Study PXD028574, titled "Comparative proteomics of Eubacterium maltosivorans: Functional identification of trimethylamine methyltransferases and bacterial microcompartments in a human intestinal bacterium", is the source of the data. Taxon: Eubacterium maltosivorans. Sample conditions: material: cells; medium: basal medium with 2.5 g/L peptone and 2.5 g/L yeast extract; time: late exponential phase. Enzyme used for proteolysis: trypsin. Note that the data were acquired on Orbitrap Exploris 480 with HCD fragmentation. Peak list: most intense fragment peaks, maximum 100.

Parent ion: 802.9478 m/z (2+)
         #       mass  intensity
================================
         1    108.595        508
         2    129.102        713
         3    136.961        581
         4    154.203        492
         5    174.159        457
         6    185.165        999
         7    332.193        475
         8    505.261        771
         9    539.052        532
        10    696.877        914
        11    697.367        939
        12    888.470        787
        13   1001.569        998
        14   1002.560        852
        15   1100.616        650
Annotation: 888.470 -> y7; 1001.569 -> y8 +L; 1100.616 -> y9 +V; 696.877 -> y11²⁺ +YE; 505.261 -> b4; 185.165 -> a2
Matches:
  IVYEVLEEEKVVR, good, 90%
Mods: none | Elemental formula: C73H121N17O23 | Error: -0.7 ppm | Intensity explained: 48% | Bonds covered: 4 of 12 | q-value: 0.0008 | Source protein: Endoribonuclease YoeB (CPZ25_006975, A0A4P9C6G3) | Location: 67-79 | Species: Eubacterium maltosivorans | Precursor neutral mass: 1603.881 Da | Stretches of unproven order: I1-V2, Y3-E4, E7-R13